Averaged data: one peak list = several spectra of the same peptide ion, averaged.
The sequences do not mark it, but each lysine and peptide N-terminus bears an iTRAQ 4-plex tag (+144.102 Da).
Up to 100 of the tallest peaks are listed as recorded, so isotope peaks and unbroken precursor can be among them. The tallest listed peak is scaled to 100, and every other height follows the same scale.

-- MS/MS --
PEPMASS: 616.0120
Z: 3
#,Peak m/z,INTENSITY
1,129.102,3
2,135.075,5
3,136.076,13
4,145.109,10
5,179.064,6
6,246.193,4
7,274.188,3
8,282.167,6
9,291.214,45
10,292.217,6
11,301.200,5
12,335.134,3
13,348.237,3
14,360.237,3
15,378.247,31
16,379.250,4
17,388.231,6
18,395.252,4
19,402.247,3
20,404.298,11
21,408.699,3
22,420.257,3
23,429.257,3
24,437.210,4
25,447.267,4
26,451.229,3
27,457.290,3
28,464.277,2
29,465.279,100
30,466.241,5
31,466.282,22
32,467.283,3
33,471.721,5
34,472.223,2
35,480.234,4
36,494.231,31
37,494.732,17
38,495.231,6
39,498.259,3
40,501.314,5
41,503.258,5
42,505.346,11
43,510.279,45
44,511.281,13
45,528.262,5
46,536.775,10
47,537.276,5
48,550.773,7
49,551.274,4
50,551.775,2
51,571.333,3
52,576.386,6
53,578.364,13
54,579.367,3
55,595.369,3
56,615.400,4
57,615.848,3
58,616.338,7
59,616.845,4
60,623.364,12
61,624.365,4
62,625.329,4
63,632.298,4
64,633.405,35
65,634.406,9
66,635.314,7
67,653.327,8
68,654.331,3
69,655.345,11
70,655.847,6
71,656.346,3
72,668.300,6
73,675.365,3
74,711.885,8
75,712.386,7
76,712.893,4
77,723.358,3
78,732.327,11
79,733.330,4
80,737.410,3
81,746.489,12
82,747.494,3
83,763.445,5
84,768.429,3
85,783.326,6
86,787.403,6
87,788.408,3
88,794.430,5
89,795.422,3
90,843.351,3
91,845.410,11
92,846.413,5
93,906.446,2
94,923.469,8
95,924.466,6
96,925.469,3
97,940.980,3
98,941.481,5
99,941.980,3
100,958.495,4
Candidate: HFSHYGNILGATIK - 99%
Mods: only the fixed ones
Order taken from the database: F2-H4
Labelled peaks: [(136.076, "imm(Y)"), (145.109, "whole tag"), (274.188, "y1-NH3"), (282.167, "b1"), (291.214, "y1"), (292.217, "y1 isotope"), (335.134, "internal YGN"), (404.298, "y2"), (408.699, "b5²⁺"), (437.210, "b6²⁺"), (494.231, "b7²⁺"), (494.732, "b7²⁺ isotope"), (495.231, "b7²⁺ 2nd isotope"), (498.259, "b3-H2O"), (505.346, "y3"), (550.773, "b8²⁺"), (551.274, "b8²⁺ isotope"), (551.775, "b8²⁺ 2nd isotope"), (576.386, "y4"), (625.329, "a4"), (633.405, "y5"), (634.406, "y5 isotope"), (635.314, "b4-H2O"), (653.327, "b4"), (654.331, "b4 isotope"), (746.489, "y6"), (747.494, "y6 isotope")]

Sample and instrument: In terms of species, the sample is from Plasmodium falciparum. Which fragmentation method? HCD.